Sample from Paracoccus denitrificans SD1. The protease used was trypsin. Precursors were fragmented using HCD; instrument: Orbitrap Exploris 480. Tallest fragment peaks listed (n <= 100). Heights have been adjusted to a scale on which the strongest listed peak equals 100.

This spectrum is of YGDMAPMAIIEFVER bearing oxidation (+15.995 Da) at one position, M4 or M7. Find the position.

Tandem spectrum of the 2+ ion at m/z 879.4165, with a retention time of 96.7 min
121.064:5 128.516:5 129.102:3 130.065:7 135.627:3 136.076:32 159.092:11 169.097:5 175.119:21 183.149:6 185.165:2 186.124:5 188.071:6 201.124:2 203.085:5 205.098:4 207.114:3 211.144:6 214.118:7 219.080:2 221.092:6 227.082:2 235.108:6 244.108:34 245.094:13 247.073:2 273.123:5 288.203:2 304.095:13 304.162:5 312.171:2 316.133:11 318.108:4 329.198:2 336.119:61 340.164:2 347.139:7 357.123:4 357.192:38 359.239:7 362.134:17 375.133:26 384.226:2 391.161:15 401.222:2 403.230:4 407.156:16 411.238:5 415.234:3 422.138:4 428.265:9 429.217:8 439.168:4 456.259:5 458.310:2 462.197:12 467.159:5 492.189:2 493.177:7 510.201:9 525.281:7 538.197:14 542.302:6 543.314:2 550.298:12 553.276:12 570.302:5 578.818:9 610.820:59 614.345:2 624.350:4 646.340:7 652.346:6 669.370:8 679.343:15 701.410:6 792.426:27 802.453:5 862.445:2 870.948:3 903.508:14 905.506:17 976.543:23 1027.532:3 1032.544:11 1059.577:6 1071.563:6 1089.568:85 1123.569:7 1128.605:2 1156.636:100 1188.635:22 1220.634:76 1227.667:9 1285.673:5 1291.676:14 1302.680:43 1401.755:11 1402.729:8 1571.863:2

The modification resides on M7; written in full, YGDMAPM(+15.99)AIIEFVER. There is a fit between y10^2+ at 610.820, y10 at 1220.634 and y11 at 1291.676 and M7, and none between y10^2+ at 610.820, y10 at 1220.634 and y11 at 1291.676 and M4.

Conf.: 99%
Assigned peaks: 175.119 y1, 304.162 y2, 403.230 y3, 550.298 y4, 679.343 y5, 792.426 y6, 905.506 y7, 976.543 y8, 1220.634 y10, 610.820 y10^2+, 1291.676 y11, 646.340 y11^2+, 221.092 b2, 336.119 b3, 467.159 b4, 538.197 b5, 1059.577 y9-64, 1156.636 y10-64, 578.818 y10-64^2+, 1227.667 y11-64, 318.108 b3-18, 510.201 a5, 304.095 GDM internal, 316.133 APM(+15.99) internal, 375.133 GDMA internal, 429.217 PM(+15.99)AI internal, 542.302 PM(+15.99)AII internal, 136.076 Y immonium